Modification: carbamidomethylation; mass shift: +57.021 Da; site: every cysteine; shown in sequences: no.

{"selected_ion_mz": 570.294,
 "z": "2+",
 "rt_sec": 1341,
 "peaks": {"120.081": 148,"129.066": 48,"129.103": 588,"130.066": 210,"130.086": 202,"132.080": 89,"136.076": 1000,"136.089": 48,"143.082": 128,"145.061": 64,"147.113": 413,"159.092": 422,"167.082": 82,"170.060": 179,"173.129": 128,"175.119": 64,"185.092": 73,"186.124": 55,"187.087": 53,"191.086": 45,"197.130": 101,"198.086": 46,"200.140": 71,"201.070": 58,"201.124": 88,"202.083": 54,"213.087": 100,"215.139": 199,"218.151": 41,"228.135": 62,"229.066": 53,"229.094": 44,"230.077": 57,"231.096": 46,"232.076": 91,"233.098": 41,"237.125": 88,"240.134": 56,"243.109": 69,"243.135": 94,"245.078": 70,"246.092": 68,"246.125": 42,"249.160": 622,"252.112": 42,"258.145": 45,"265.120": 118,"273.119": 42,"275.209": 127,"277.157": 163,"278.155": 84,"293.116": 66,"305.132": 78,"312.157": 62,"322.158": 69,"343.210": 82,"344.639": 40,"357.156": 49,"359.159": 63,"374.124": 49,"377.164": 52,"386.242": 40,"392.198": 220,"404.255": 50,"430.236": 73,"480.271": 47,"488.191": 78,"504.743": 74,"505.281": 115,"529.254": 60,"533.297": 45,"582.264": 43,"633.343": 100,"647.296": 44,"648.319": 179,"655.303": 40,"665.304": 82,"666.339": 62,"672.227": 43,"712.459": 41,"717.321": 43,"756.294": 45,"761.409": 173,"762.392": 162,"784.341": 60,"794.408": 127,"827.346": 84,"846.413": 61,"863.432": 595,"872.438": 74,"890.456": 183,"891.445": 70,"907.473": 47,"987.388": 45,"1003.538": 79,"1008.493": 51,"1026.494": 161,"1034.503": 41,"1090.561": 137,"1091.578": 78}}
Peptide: IYTEQINMK - high
Modified residues: none; Molecular formula: C50H82N12O16S; Calculated mass: 1138.5692 Da; Bond coverage: 8 of 8; Residues whose order the peaks leave open: none
Annotation:
  129.103 y1-H2O
  130.086 y1-NH3
  136.076 Imm-Y
  147.113 y1
  249.160 a2
  277.157 b2
  278.155 y2
  359.159 int. TEQ
  392.198 y3
  504.743 y8-H2O 2+
  505.281 y4
  633.343 y5
  762.392 y6
  846.413 y7-NH3
  863.432 y7
  1008.493 y8-H2O
  1026.494 y8
Further peaks fit a co-eluting peptide: MNNQMSIELDEEKK (3+, m/z 570.27): b2 246.092, y2 275.209, y3 404.255, b4 488.191, y4 533.297, y5 648.319, y6 761.409, y8 1003.538, y9 1090.561

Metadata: Sample details: organism: Plasmodium falciparum; strain: NF54; extract: streptavidin pull-down of biotinylated proteins; method: nanoLC-MS/MS Orbitrap Exploris 480 DDA positive mode. Proteins were cut into peptides with trypsin. Fragmentation used: HCD.